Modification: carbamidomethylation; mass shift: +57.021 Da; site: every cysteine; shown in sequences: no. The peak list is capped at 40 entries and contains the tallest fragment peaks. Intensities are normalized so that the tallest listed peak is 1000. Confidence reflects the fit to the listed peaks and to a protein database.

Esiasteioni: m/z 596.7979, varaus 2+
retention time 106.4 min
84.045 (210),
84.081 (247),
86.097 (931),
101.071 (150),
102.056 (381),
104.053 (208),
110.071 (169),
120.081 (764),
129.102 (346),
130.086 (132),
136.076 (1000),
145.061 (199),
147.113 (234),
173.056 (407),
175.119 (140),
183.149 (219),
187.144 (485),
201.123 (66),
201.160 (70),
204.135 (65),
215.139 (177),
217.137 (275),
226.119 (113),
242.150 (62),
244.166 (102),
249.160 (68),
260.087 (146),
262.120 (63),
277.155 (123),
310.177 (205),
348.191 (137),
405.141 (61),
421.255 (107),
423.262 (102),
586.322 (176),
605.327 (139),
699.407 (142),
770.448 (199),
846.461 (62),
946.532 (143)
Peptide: (+43.01)-ESYAIYIYK [85%] / other [15%]
Modified residues: carbamylation on the N-terminus
Calculated monoisotopic mass: 1191.5812 Da
Precursor error: +0.0 ppm
Bond coverage: 8 of 8
Observed mass: 1191.581 Da
Explained peaks:
84.045 (210) E-18 immonium,
84.081 (247) K-17 immonium,
86.097 (931) L/I immonium,
101.071 (150) none,
102.056 (381) E immonium,
104.053 (208) none,
110.071 (169) none,
120.081 (764) none,
129.102 (346) y1-18,
130.086 (132) y1-17,
136.076 (1000) Y immonium,
145.061 (199) a1,
147.113 (234) y1,
173.056 (407) b1,
175.119 (140) none,
183.149 (219) none,
187.144 (485) none,
201.123 (66) none,
201.160 (70) none,
204.135 (65) none,
215.139 (177) none,
217.137 (275) none,
226.119 (113) none,
242.150 (62) none,
244.166 (102) none,
249.160 (68) int IY-28,
260.087 (146) b2,
262.120 (63) none,
277.155 (123) int IY,
310.177 (205) y2,
348.191 (137) int YAI,
405.141 (61) b3-18,
421.255 (107) none,
423.262 (102) y3,
586.322 (176) y4,
605.327 (139) none,
699.407 (142) y5,
770.448 (199) y6,
846.461 (62) none,
946.532 (143) none

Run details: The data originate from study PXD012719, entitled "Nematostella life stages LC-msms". The biological material was derived from Nematostella vectensis. The proteins underwent trypsin digestion. Fragmentation was carried out by HCD, with Q Exactive as the instrument.